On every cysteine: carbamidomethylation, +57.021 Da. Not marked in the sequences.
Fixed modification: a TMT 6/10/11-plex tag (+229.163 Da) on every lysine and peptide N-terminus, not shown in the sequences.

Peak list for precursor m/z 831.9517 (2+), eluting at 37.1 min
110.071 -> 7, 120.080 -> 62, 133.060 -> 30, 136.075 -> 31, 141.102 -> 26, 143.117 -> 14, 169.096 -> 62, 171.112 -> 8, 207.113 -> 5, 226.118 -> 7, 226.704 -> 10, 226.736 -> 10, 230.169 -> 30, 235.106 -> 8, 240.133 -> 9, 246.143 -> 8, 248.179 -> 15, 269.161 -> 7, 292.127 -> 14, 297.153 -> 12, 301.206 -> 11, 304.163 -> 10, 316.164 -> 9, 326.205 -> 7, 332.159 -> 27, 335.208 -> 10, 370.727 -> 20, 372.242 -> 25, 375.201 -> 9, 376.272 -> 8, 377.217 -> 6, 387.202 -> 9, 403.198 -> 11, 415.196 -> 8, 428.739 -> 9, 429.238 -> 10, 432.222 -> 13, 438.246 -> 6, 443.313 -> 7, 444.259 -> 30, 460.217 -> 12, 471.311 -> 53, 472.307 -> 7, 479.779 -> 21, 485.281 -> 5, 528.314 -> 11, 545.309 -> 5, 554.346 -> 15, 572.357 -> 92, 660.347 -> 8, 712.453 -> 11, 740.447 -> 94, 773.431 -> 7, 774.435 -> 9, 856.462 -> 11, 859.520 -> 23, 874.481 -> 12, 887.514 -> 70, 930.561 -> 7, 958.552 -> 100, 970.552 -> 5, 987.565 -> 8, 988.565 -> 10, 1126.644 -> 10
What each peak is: {"120.080": "F immonium", "133.060": "y1", "136.075": "Y immonium", "141.102": "internal PA-CO", "143.117": "internal AV-CO", "169.096": "internal PA", "171.112": "internal AV", "207.113": "internal AY-CO", "230.169": "cleaved tag", "235.106": "internal AY", "240.133": "internal APA", "246.143": "y2", "292.127": "internal YAG", "301.206": "b1", "316.164": "internal PAF", "332.159": "internal PAY", "372.242": "b2", "387.202": "internal PAFA", "403.198": "internal APAY", "443.313": "a3", "460.217": "internal PAYAG", "471.311": "b3", "472.307": "b3+i", "554.346": "b4-H2O", "572.357": "b4", "712.453": "a6", "740.447": "b6", "859.520": "a7", "887.514": "b7", "930.561": "a8", "958.552": "b8", "1126.644": "b10"}
Suggested sequence: AAVTPAFAPAYAGIN
ID confidence: confident, 99%
Mods: only the fixed ones
Chemical formula: C75[13C]4H120N17[15N]O21
Calculated mass: 1661.8980 Da
Bonds covered: 10 of 14
Measured neutral mass: 1661.889 Da
Stretches of unproven order: P5-A6, P9-A10, Y11-G13

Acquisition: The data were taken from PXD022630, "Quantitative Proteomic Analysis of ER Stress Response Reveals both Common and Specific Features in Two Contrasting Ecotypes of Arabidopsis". The specimen is from Arabidopsis thaliana. Proteins were proteolysed with trypsin. Fragmentation by HCD; spectra measured on Q Exactive.